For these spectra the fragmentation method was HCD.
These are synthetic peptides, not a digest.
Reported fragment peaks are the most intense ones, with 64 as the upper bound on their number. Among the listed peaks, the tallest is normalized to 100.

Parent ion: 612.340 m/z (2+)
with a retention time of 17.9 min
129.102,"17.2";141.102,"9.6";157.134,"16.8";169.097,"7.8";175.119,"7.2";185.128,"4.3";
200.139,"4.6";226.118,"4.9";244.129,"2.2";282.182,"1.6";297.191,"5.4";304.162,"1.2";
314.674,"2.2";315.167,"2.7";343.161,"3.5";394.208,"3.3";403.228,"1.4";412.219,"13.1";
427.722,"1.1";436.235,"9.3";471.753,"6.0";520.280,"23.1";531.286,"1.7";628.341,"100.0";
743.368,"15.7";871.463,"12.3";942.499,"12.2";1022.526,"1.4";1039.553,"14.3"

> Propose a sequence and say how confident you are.
- ALPAKDPQVER | 99%

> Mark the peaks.
mz,ion
628.34,y5
520.28,y9^2
157.13,a2
743.37,y6
1039.55,y9
412.22,internal PAKD
871.46,y7
942.50,y8
141.10,internal PA-CO
436.24,y7^2
169.10,internal PA
175.12,y1
471.75,y8^2
297.19,internal PAK
226.12,internal PQ
200.14,internal AK
185.13,b2
315.17,internal AKD
244.13,internal KD
314.67,y5^2
531.29,y4
282.18,b3
403.23,y3
1022.53,y9-NH3
304.16,y2
427.72,y7-NH3^2